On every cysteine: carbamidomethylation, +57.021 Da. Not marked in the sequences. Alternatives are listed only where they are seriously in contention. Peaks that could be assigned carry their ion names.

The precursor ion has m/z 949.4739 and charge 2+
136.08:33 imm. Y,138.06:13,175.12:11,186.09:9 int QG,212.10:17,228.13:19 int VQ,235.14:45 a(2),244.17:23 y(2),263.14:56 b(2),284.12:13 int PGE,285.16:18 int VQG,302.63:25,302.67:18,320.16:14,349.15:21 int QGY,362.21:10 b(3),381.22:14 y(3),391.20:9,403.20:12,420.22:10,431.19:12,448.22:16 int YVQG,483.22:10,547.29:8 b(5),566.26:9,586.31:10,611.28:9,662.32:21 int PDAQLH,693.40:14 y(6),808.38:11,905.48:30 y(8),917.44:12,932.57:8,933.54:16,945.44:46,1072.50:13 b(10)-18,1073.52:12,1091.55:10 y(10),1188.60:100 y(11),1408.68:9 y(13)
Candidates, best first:
1. VYVQGYPGEPDAQLHPK, probability 99%
Chemical formula: C87H128N22O26
Precursor error: -2.0 ppm
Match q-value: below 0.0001
Protein: Aminoacyl tRNA synthase complex interacting (EmuJ_001100200, A0A068YIZ3)
Protein's organism: Echinococcus multilocularis
Order not fixed by the main ion series: V1-Y2, G8-E9, P10-D11, A12-L14, P16-K17

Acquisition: The sample was prepared from Echinococcus multilocularis. The sample: material: metacestode vesicle tissue; method: nanoLC C18, Q Exactive, data-dependent label-free. Protein cleavage by trypsin. Note that fragmentation was by HCD.